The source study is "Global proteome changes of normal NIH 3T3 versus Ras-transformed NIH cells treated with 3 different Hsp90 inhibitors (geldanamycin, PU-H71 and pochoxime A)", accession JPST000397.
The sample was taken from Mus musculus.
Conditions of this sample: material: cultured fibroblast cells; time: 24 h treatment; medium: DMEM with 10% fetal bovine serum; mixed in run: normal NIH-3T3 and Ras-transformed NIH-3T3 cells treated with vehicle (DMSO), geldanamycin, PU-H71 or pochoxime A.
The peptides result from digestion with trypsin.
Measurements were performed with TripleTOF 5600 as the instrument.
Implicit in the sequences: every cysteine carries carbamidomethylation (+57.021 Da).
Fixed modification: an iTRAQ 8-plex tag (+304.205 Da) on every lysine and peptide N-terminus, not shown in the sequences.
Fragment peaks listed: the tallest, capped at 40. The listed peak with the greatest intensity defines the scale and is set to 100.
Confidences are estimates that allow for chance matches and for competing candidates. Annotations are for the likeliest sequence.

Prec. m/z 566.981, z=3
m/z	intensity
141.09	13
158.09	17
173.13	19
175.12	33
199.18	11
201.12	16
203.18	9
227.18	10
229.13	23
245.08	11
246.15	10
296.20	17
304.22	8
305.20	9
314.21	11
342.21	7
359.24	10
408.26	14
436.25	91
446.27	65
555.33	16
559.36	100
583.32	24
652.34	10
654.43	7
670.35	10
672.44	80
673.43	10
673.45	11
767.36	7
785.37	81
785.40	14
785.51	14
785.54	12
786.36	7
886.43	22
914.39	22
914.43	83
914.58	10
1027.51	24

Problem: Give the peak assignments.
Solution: y1 175.12 | y2 246.15 | y3 359.24 | y4 446.27 | y5 559.36 | y6 672.44 | y7 785.51 | y8 914.58 | b1 436.25 | b2 583.32 | b3 670.35 | b4 785.37 | b5 914.43 | b6 1027.51 | y1-17 158.09 | y2-17 229.13 | y3-17 342.21 | y6-18 654.43 | b3-18 652.34 | b4-18 767.36 | a1 408.26 | a2 555.33 | a5 886.43 | internal-LS-28 173.13 | internal-IL-28 199.18 | internal-LS 201.12 | internal-IL 227.18

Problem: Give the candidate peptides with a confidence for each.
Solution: MFSDEILLSLAR
Match confidence: 99%
Lower-ranked matches: -

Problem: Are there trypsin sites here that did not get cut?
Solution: None.

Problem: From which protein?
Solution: Protein O-glucosyltransferase 3 (Poglut3, G5E897), residues 212 to 223.

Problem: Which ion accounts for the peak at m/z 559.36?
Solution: m/z 559.36 is due to y5, that is, the last 5 residues (LSLAR), charge 1+.